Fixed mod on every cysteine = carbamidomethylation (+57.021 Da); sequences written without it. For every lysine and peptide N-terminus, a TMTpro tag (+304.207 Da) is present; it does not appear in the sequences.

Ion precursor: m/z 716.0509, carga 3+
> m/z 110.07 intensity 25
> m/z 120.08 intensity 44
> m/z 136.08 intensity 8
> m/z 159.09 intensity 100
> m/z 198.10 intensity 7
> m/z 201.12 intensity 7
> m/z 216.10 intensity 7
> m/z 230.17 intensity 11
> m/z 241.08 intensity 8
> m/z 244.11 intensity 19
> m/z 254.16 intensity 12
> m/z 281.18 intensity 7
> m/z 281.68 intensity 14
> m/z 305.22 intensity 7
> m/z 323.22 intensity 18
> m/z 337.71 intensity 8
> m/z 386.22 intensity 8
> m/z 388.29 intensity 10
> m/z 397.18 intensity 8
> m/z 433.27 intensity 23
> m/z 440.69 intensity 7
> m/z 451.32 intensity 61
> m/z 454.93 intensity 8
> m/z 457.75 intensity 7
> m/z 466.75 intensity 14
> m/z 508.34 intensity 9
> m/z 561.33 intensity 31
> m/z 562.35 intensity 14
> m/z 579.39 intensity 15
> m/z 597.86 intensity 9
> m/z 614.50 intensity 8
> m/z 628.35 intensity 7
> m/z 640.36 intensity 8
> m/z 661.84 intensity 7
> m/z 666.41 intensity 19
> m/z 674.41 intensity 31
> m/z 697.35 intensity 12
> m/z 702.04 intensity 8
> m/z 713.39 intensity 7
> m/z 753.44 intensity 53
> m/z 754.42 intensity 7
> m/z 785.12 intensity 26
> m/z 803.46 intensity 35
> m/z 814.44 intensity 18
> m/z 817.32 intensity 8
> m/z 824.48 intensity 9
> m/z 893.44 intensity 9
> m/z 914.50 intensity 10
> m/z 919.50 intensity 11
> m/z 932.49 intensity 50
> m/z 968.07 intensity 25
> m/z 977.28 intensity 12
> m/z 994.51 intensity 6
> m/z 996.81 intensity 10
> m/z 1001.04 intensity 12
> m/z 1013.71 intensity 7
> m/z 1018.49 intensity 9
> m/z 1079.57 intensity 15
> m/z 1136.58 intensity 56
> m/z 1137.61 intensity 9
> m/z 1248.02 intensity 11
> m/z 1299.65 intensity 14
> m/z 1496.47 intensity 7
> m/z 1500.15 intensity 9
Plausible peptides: {"QQLEEFGWASSQK": "99%"}
Molecular formula: C84[13C]14H150N20[15N]4O29; Intensity explained: 56%; Backbone bonds with an ion: 11 of 12; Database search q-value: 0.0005; Protein: Dual specificity protein phosphatase 15 (DUSP15, Q9H1R2); Order taken from the database: S11-Q12
Peak labels:
> m/z 110.07 intensity 25 annotation unknown
> m/z 120.08 intensity 44 annotation Imm-F
> m/z 136.08 intensity 8 annotation unknown
> m/z 159.09 intensity 100 annotation Imm-W
> m/z 198.10 intensity 7 annotation unknown
> m/z 201.12 intensity 7 annotation unknown
> m/z 216.10 intensity 7 annotation int SQ
> m/z 230.17 intensity 11 annotation unknown
> m/z 241.08 intensity 8 annotation unknown
> m/z 244.11 intensity 19 annotation int GW
> m/z 254.16 intensity 12 annotation unknown
> m/z 281.18 intensity 7 annotation unknown
> m/z 281.68 intensity 14 annotation y2-NH3++
> m/z 305.22 intensity 7 annotation whole tag
> m/z 323.22 intensity 18 annotation unknown
> m/z 337.71 intensity 8 annotation unknown
> m/z 386.22 intensity 8 annotation unknown
> m/z 388.29 intensity 10 annotation unknown
> m/z 397.18 intensity 8 annotation unknown
> m/z 433.27 intensity 23 annotation b1
> m/z 440.69 intensity 7 annotation unknown
> m/z 451.32 intensity 61 annotation y1
> m/z 454.93 intensity 8 annotation unknown
> m/z 457.75 intensity 7 annotation unknown
> m/z 466.75 intensity 14 annotation unknown
> m/z 508.34 intensity 9 annotation unknown
> m/z 561.33 intensity 31 annotation b2
> m/z 562.35 intensity 14 annotation y2-NH3
> m/z 579.39 intensity 15 annotation unknown
> m/z 597.86 intensity 9 annotation unknown
> m/z 614.50 intensity 8 annotation unknown
> m/z 628.35 intensity 7 annotation unknown
> m/z 640.36 intensity 8 annotation unknown
> m/z 661.84 intensity 7 annotation unknown
> m/z 666.41 intensity 19 annotation y3
> m/z 674.41 intensity 31 annotation b3
> m/z 697.35 intensity 12 annotation unknown
> m/z 702.04 intensity 8 annotation unknown
> m/z 713.39 intensity 7 annotation unknown
> m/z 753.44 intensity 53 annotation y4
> m/z 754.42 intensity 7 annotation unknown
> m/z 785.12 intensity 26 annotation unknown
> m/z 803.46 intensity 35 annotation b4
> m/z 814.44 intensity 18 annotation unknown
> m/z 817.32 intensity 8 annotation unknown
> m/z 824.48 intensity 9 annotation y5
> m/z 893.44 intensity 9 annotation unknown
> m/z 914.50 intensity 10 annotation b5-H2O
> m/z 919.50 intensity 11 annotation unknown
> m/z 932.49 intensity 50 annotation b5
> m/z 968.07 intensity 25 annotation unknown
> m/z 977.28 intensity 12 annotation unknown
> m/z 994.51 intensity 6 annotation unknown
> m/z 996.81 intensity 10 annotation unknown
> m/z 1001.04 intensity 12 annotation unknown
> m/z 1013.71 intensity 7 annotation unknown
> m/z 1018.49 intensity 9 annotation unknown
> m/z 1079.57 intensity 15 annotation b6
> m/z 1136.58 intensity 56 annotation b7
> m/z 1137.61 intensity 9 annotation unknown
> m/z 1248.02 intensity 11 annotation unknown
> m/z 1299.65 intensity 14 annotation unknown
> m/z 1496.47 intensity 7 annotation unknown
> m/z 1500.15 intensity 9 annotation unknown

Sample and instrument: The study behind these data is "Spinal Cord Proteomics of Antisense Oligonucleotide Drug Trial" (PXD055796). The origin of the sample is Homo sapiens. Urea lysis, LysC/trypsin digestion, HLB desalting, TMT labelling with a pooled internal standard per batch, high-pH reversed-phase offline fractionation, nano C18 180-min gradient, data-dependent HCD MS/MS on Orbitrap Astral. Conditions of this sample: run type: fraction series; material: spinal cord tissue; extract: high-pH reversed-phase peptide fraction; fraction: 86. The sample was digested using trypsin. Setup: Orbitrap Astral, HCD.